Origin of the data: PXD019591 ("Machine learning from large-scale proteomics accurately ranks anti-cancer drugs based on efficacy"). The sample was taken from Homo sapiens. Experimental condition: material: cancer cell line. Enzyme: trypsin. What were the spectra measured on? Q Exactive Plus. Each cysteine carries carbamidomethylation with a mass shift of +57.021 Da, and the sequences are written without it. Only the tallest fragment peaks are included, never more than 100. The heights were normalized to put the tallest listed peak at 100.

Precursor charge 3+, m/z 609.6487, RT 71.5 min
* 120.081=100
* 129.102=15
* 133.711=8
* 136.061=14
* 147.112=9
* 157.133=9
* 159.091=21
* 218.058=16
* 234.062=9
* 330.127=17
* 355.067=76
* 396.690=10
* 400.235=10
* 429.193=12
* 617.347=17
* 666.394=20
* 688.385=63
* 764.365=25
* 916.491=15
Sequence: KLS[Phospho]GLNAFDIAEELVK [90%]
Mods: phosphorylation on S3
Theoretical neutral mass: 1825.9227 Da
Intensity explained: 63%
Bonds covered: 5 of 15
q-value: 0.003
Protein's organism: Homo sapiens
Measured neutral mass: 1825.924 Da
Matched peaks: imm(F) (120.081) | y1-H2O (129.102) | y1 (147.112) | internal-AEE (330.127) | internal-DIAE (429.193) | y5 (617.347) | b7-H3PO4 (666.394) | y6 (688.385) | b7 (764.365) | y8 (916.491)